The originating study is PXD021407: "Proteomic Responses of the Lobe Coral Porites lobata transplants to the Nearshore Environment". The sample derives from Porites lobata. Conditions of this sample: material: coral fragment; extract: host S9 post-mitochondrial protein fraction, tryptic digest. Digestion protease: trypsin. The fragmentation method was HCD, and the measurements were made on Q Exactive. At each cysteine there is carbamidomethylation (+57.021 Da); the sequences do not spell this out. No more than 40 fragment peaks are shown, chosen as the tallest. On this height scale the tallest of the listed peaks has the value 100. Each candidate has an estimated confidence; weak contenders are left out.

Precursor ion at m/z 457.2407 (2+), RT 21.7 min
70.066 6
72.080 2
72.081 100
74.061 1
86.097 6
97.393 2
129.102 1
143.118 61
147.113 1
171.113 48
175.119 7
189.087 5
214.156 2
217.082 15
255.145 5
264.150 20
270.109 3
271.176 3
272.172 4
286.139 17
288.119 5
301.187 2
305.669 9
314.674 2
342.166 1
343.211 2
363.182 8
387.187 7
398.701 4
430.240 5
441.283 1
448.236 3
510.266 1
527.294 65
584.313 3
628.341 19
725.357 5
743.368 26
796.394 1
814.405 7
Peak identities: nothing assigned
Sequences that fit: no peptide assigned